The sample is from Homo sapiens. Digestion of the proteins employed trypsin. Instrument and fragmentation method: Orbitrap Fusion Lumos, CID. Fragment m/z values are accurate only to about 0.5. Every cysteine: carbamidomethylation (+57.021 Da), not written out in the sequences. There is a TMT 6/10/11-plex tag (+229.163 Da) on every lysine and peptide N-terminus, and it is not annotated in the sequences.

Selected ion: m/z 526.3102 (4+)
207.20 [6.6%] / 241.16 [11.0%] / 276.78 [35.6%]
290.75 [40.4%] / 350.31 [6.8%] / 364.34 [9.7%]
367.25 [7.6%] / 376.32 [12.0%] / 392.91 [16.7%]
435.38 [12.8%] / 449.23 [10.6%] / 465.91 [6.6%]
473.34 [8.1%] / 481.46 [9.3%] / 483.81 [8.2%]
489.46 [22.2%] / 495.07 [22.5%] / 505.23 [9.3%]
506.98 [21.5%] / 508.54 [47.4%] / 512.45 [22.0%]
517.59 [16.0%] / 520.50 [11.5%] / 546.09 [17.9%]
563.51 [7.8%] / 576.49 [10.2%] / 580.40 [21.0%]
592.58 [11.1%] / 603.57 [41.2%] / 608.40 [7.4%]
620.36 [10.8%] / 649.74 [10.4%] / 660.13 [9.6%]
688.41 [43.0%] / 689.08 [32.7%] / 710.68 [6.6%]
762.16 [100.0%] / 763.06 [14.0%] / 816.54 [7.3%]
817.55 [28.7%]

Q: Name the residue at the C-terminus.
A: Lysine [K].

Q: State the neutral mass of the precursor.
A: Multiplying (m/z − 1.00728) by 4 gives a neutral mass of 2101.212 Da.

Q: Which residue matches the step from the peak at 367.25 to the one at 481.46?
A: gap=114.21; residue=asparagine (N); residue mass=114.04

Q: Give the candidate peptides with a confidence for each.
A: HNVFGLDLKDEK
Probability: 99%

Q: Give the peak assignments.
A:
ion	m/z
b2²⁺	241.16
b3²⁺	290.75
b4²⁺	364.34
b1	367.25
y1	376.32
b5²⁺	392.91
b6²⁺	449.23
b2	481.46
y2	505.23
b7²⁺	506.98
y9³⁺	508.54
y5²⁺	546.09
b11³⁺	576.49
b3	580.40
y6²⁺	603.57
y3	620.36
y7²⁺	660.13
y8²⁺	688.41
y9²⁺	762.16